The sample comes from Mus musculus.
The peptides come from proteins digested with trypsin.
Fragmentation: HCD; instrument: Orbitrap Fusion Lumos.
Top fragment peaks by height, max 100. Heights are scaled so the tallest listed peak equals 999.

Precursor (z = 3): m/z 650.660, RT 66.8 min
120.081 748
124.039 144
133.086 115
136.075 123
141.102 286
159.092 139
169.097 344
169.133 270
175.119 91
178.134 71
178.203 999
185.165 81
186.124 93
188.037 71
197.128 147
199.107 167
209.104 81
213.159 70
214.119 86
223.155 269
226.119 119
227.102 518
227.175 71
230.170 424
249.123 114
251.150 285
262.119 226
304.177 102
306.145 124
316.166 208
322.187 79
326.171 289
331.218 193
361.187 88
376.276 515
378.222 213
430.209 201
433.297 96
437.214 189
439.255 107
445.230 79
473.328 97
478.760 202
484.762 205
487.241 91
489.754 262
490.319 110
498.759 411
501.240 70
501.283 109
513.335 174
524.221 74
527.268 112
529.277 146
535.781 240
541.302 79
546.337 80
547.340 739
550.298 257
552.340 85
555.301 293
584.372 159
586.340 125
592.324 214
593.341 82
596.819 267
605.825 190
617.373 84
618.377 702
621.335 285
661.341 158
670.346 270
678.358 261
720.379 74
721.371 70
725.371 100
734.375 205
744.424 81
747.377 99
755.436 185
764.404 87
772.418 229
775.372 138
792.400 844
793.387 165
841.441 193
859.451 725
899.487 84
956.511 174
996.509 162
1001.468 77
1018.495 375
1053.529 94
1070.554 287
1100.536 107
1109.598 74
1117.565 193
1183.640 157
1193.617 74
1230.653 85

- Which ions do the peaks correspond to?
  b1 at 331.218, b4 at 586.340, b5 at 772.418, b6 at 859.451, b7 at 996.509, b7 2+ at 498.759, b8 at 1109.598, b8 2+ at 555.301, b9 2+ at 605.825, b10 2+ at 670.346, b11 2+ at 734.375, y2-CH4SO at 249.123, y3-CH4SO at 306.145, b6-H2O at 841.441, b7-H2O 2+ at 489.754, b9-H2O 2+ at 596.819, b10-H2O 2+ at 661.341, b11-H2O 2+ at 725.371, a5 at 744.424, imm F at 120.081, imm W at 159.092, intact tag at 230.170

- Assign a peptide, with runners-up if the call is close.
  1. (tmt)-TPGTWSHITEQIGM(ox)F 99%